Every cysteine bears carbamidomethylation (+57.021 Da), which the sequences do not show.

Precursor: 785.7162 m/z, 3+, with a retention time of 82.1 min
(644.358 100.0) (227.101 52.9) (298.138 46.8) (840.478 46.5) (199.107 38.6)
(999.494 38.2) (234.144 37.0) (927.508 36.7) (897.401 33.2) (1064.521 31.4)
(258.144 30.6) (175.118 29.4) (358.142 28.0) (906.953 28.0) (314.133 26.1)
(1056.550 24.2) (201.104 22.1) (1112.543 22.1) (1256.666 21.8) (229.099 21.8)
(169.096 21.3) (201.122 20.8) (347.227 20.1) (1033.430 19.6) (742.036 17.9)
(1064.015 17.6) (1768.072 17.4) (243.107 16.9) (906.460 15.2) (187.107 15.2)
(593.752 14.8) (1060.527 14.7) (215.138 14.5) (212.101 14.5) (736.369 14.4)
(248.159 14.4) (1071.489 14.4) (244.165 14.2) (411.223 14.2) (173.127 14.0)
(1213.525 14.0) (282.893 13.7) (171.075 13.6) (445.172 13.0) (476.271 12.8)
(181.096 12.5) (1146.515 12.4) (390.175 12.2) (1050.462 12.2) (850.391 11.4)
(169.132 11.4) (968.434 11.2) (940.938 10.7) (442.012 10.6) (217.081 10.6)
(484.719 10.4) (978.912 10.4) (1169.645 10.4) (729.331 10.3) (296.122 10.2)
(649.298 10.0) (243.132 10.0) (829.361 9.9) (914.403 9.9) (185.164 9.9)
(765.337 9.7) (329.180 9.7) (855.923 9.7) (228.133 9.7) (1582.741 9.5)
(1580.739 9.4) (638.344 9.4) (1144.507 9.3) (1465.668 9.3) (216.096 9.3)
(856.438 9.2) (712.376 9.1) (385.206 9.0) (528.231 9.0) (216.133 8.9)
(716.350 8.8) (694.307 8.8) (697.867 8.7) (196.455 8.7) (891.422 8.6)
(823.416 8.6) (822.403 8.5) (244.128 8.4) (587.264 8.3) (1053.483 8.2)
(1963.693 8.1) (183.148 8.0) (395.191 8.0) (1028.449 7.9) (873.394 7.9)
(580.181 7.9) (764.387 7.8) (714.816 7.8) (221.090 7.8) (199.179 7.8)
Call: MPESVTSETHSLESPVPAEISK (99%)
Elemental formula: C100H163N25O38S
Matched intensity: 40%
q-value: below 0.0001
From protein: Protein FAM83H-like (fam83ha, A0A671XJY7)
Residues: 1367-1388
Observed mass: 2354.127 Da
What each peak is:
201.104 → a2
216.133 → y2-H2O
229.099 → b2
234.144 → y2
296.122 → PES-H2O internal
298.138 → PAE internal
314.133 → PES internal
347.227 → y3
358.142 → b3
411.223 → PAEI internal
445.172 → b4
476.271 → y4
593.752 → b11++
644.358 → y6
714.816 → b13++
742.036 → y21+++
840.478 → y8
855.923 → y16++
927.508 → y9
999.494 → y19++
1056.550 → y10
1064.015 → y20++
1064.521 → y20++ M+1
1112.543 → y21++
1169.645 → y11
1256.666 → y12

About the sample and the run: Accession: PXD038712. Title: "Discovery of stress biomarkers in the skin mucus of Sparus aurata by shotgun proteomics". This one is from Sparus aurata. Conditions of this sample: material: skin mucus; treatment: hypoxia. Proteolysis was carried out with trypsin. Data were collected on Q Exactive.